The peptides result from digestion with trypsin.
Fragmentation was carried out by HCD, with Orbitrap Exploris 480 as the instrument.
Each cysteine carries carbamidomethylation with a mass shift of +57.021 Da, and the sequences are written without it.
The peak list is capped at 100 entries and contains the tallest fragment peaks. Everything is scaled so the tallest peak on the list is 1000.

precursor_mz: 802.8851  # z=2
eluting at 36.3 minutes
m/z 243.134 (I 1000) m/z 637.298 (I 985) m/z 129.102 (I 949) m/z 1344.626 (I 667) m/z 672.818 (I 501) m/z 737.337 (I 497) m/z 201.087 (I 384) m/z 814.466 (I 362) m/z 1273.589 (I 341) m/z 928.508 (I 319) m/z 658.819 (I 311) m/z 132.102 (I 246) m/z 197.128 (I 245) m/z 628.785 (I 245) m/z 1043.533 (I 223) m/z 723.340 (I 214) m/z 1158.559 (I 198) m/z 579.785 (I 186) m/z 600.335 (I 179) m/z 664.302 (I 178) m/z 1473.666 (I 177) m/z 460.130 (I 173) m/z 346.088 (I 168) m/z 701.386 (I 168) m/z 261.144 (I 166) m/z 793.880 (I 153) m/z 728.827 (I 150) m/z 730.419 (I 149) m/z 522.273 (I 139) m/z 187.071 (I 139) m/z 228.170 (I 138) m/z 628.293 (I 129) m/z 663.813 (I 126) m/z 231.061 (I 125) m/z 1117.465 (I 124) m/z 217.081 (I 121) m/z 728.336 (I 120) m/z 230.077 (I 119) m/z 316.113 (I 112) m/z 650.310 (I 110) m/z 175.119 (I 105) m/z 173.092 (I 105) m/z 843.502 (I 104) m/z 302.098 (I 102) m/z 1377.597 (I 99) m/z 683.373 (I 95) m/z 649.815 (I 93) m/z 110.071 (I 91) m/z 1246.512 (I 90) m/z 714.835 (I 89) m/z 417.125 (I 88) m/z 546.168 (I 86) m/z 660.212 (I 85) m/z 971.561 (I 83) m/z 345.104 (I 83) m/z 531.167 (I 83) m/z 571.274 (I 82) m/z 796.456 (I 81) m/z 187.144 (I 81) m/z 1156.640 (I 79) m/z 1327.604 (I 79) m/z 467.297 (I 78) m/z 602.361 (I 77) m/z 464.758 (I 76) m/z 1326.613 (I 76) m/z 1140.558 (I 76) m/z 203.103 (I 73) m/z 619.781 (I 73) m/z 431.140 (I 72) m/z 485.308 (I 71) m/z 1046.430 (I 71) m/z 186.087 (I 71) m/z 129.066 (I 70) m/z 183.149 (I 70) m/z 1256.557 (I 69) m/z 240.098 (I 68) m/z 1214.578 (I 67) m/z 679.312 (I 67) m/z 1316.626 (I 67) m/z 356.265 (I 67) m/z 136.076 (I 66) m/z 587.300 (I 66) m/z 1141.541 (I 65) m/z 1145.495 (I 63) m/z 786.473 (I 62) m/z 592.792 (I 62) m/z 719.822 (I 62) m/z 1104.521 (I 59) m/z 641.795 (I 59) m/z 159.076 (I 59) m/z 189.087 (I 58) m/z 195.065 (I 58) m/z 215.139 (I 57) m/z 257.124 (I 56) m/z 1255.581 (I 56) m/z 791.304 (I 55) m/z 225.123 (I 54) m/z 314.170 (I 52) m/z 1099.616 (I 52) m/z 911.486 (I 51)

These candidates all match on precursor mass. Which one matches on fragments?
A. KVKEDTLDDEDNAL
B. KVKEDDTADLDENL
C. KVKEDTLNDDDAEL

KVKEDTLNDDDAEL, listed as C.

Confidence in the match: 99%
Ion assignments: 132.102 [y1], 159.076 [int(DA-CO)], 173.092 [int(AE-CO)], 187.071 [int(DA)], 187.144 [int(TL-CO)], 189.087 [int(DT-CO)], 197.128 [int(TL-H2O)], 201.087 [int(AE)], 215.139 [int(TL)], 217.081 [int(DT)], 228.170 [b2], 230.077 [int(ND)], 231.061 [int(DD)], 243.134 [y2-H2O], 261.144 [y2], 302.098 [int(DDA)], 314.170 [y3-H2O], 316.113 [int(DAE)], 345.104 [int(NDD)], 346.088 [int(DDD)], 356.265 [b3], 417.125 [int(DDDA)], 431.140 [int(DDAE)], 460.130 [int(NDDD)], 464.758 [b8++], 467.297 [b4-H2O], 485.308 [b4], 522.273 [b9++], 571.274 [b10-NH3++], 579.785 [b10++], 600.335 [b5], 628.293 [b11-H2O++], 628.785 [b11-NH3++], 637.298 [b11++], 663.813 [b12-H2O++], 664.302 [b12-NH3++], 672.818 [b12++], 683.373 [b6-H2O], 701.386 [b6], 728.336 [b13-H2O++], 728.827 [b13-NH3++], 737.337 [b13++], 786.473 [a7], 791.304 [y7], 793.880 [precursor-H2O++], 796.456 [b7-H2O], 814.466 [b7], 911.486 [b8-NH3], 928.508 [b8], 1043.533 [b9], 1140.558 [b10-H2O], 1141.541 [b10-NH3], 1158.559 [b10], 1255.581 [b11-H2O], 1256.557 [b11-NH3], 1273.589 [b11], 1316.626 [a12], 1326.613 [b12-H2O], 1327.604 [b12-NH3], 1344.626 [b12], 1377.597 [y12], 1473.666 [b13]